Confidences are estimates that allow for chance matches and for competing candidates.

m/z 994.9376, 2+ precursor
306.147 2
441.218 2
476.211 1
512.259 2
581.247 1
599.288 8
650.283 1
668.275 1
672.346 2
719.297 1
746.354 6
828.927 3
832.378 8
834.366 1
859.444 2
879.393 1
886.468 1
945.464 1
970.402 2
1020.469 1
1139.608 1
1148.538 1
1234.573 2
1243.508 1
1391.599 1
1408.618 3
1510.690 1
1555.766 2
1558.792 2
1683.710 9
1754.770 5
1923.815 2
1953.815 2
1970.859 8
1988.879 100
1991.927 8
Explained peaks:
* 306.147 = b3
* 441.218 = y3
* 512.259 = y4
* 581.247 = b5
* 599.288 = y5
* 668.275 = b6
* 746.354 = y6
* 859.444 = y7
* 970.402 = b9
* 1234.573 = y10
* 1243.508 = b11
* 1391.599 = y12-NH3
* 1408.618 = y12
* 1683.710 = y14
* 1754.770 = y15
* 1988.879 = prec
Assignment: AYAC[+71.0371]TSSSQC[+57.0215]LFSAFM[+15.9949]K
Match confidence: 0.75
Precursor neutral mass: 1987.861 Da

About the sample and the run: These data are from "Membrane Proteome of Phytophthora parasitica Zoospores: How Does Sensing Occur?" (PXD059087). Species: Phytophthora nicotianae. The sample: material: zoospore flagella membrane fraction; time: zoospore stage; medium: V8 liquid medium, then 2% water agar for 7 days, zoospores released in water; extract: membrane-enriched (Mem-PER), SDS-PAGE gel band in-gel tryptic digest. The digest was prepared with trypsin. Instrument used: timsTOF Pro.